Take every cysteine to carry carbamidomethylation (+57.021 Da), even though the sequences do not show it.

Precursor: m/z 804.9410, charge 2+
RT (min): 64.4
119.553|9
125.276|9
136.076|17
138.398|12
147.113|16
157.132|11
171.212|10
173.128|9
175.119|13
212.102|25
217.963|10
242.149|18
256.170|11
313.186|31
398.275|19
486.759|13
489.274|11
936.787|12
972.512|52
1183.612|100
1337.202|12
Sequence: AALGLPNPGTLDNISR
Est. probability: 0.90
Formula: C69H117N21O23
Mass error: +2.7 ppm
Explained intensity: 65%
Cleavages seen: 6 of 15
Protein's organism: Aspergillus brasiliensis
Fragment assignments: y1 at 175.12, PN internal at 212.10, ALG internal at 242.15, b3 at 256.17, b4 at 313.19, y9^2 at 486.76, y4 at 489.27, y9 at 972.51, y11 at 1183.61

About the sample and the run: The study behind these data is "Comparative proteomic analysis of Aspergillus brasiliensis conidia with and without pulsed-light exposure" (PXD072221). Taxon: Aspergillus brasiliensis CBS 101740. Shotgun proteomics compared Aspergillus brasiliensis conidia exposed to a high-fluence pulsed-light treatment (xenon lamp) with untreated conidia, to assess molecular alterations such as oxidative damage. Four biological replicates per condition, label-free. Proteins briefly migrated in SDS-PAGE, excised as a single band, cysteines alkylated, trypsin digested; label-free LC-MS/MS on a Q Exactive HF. Enzymatic digestion was performed using trypsin. Source instrument: Q Exactive HF.